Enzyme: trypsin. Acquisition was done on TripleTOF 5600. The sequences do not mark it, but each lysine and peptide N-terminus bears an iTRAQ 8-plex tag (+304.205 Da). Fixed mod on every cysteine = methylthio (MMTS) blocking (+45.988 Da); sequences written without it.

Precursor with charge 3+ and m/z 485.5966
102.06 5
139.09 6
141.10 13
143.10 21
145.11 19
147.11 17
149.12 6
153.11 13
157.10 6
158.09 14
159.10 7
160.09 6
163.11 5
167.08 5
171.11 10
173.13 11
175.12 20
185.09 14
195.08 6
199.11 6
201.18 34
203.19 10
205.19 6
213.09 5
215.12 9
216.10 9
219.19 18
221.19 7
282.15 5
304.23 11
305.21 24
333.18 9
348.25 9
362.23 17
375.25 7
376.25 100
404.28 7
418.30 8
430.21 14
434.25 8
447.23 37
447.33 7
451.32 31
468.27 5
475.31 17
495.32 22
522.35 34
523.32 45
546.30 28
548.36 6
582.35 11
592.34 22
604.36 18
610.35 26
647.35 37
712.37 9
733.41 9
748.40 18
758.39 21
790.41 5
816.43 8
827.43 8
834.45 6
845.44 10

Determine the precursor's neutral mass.
Applying (m/z − 1.00728) × 3 yields 1453.768 Da.

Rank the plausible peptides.
1. AFSPTTVNTGR | probable

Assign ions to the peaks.
y1 175.12, y3 333.18, y4 447.23, y5 546.30, y6 647.35, y7 748.40, y8 845.44, b1 376.25, b2 523.32, b3 610.35, y1-NH3 158.09, y2-NH3 215.12, y4-NH3 430.21, y8-H2O 827.43, b3-H2O 592.34, a2 495.32, a3 582.35, internal PT-CO 171.11, internal SP 185.09, internal PT 199.11, internal NT 216.10

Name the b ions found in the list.
b1, b2 and b3.

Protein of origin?
Protein transport protein Sec61 subunit alpha isoform 1 (SEC61A1, P61619), residues 195 to 205.